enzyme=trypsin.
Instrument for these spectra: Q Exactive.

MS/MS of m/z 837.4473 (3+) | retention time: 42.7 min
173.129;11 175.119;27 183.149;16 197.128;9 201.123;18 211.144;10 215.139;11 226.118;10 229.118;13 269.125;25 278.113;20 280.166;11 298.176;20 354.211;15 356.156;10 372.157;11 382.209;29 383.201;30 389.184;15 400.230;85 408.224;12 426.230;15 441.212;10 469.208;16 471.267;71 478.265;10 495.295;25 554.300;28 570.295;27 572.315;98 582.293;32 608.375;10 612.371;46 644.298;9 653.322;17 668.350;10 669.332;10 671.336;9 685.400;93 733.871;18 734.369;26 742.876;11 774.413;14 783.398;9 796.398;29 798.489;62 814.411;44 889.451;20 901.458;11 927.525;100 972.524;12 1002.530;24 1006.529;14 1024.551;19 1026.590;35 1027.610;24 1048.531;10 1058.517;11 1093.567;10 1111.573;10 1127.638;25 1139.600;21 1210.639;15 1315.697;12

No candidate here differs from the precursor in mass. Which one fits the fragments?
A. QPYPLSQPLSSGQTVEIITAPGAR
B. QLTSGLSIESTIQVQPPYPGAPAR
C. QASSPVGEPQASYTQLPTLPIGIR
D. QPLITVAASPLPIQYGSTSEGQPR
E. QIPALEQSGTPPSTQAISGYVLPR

Answer A: QPYPLSQPLSSGQTVEIITAPGAR.

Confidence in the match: 0.99
Ion assignments: [(173.129, "internal LS-CO"), (175.119, "y1+"), (183.149, "internal PL-CO"), (197.128, "internal IT-H2O"), (201.123, "internal LS"), (211.144, "internal PL"), (215.139, "internal IT"), (226.118, "b2+"), (229.118, "internal VE"), (280.166, "internal PLS-H2O"), (298.176, "internal PLS"), (372.157, "b3-NH3+"), (383.201, "y4-NH3+"), (389.184, "b3+"), (400.230, "y4+"), (469.208, "b4-NH3+"), (471.267, "y5+"), (554.300, "y6-H2O+"), (572.315, "y6+"), (582.293, "b5-NH3+"), (668.350, "b6-H2O+"), (669.332, "b6-NH3+"), (685.400, "y7+"), (796.398, "b7-H2O+"), (798.489, "y8+"), (814.411, "b7+"), (927.525, "y9+"), (1006.529, "b9-H2O+"), (1024.551, "b9+"), (1026.590, "y10+"), (1093.567, "b10-H2O+"), (1111.573, "b10+"), (1127.638, "y11+")]